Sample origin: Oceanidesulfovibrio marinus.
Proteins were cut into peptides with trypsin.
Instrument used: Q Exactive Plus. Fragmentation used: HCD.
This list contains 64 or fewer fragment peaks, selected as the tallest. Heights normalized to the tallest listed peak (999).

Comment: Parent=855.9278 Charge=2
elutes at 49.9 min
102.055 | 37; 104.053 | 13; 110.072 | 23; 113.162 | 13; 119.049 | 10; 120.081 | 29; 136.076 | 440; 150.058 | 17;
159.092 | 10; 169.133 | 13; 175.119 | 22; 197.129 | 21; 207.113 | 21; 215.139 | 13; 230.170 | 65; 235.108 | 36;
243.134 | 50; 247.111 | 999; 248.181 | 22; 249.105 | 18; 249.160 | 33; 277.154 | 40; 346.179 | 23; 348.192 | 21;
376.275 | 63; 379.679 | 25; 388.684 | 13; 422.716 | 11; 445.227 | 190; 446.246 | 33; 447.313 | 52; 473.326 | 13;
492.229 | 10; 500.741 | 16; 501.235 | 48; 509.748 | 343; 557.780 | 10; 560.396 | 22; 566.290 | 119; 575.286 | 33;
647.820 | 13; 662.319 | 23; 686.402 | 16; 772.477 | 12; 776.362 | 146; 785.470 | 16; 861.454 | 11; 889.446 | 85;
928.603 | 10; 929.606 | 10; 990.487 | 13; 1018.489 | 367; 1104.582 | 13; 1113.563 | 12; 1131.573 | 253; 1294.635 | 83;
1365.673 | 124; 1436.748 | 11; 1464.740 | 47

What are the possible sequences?
- (+229.16)-TDESNLELYAVPM | very strong

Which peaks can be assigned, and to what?
150.06 is y1 +M; 247.11 is y2 +P; 346.18 is y3 +V; 446.25 is b2 +(+229.16)-TD; 575.29 is b3 +E; 662.32 is b4 +S; 776.36 is b5 +N; 889.45 is b6 +L; 1018.49 is b7 +E; 1131.57 is b8 +L; 1294.64 is b9 +Y; 1365.67 is b10 +A; 1464.74 is b11 +V; 1113.56 is b8-H2O; 861.45 is a6; 990.49 is a7; 1436.75 is a11; 169.13 is int VP-CO; 197.13 is int VP; 207.11 is int YA-CO; 215.14 is int LE-CO; 235.11 is int YA; 243.13 is int LE; 249.16 is int LY-CO; 277.15 is int LY; 348.19 is int LYA; 102.06 is Imm-E; 104.05 is Imm-M; 136.08 is Imm-Y; 230.17 is intact tag

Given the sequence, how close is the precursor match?
The calculated m/z is 855.9265, so the error is +1.5 ppm.

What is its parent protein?
Bacterial Pleckstrin homology domain-containing protein (DQK91_21245, A0A6P1Z9W7), residues 2 to 14.

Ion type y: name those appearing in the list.
y1, y2 and y3.